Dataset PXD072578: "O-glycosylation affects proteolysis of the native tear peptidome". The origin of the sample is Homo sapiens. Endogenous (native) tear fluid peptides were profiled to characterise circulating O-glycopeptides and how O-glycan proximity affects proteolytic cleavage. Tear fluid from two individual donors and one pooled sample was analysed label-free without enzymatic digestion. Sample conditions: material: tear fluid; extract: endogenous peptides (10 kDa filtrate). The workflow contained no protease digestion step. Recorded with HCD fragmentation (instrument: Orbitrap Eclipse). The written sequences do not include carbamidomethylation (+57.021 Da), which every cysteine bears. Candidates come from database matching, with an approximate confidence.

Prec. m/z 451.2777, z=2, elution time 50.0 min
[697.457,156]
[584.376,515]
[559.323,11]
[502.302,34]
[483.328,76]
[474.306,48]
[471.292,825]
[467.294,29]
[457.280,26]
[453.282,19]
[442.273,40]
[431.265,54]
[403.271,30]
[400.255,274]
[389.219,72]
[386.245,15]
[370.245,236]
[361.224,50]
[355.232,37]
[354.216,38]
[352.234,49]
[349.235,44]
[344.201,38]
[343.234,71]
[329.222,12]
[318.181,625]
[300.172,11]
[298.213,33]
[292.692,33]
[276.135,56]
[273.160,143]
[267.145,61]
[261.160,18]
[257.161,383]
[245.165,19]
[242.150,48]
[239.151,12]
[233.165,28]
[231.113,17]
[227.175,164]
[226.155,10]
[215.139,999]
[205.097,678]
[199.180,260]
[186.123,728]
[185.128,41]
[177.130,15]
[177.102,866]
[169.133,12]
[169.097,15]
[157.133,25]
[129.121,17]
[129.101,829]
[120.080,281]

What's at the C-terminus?
Valine, V.

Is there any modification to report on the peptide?
No, none to report.

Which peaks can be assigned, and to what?
- 215.139: y2
- 343.234: y3
- 400.255: y4
- 471.292: y5
- 584.376: y6
- 292.692: y6++
- 697.457: y7
- 349.235: y7++
- 205.097: b2
- 318.181: b3
- 431.265: b4
- 502.302: b5
- 559.323: b6
- 300.172: b3-H2O
- 177.102: a2
- 403.271: a4
- 474.306: a5
- 442.273: parent-H2O++
- 157.133: int LA-CO
- 185.128: int LA
- 186.123: int GK
- 199.180: int LL-CO
- 226.155: int KP
- 227.175: int LL
- 233.165: int FL-CO
- 242.150: int LAG
- 257.161: int AGK
- 261.160: int FL
- 298.213: int LLA
- 354.216: int AGKP
- 355.232: int LLAG
- 370.245: int LAGK
- 120.080: F immonium

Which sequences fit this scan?
1. GFLLAGKPV (confident)

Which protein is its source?
Secretoglobin family 1D member 1 (SCGB1D1, O95968), residues 33 to 41.

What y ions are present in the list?
y2, y3, y4, y5, y6 and y7.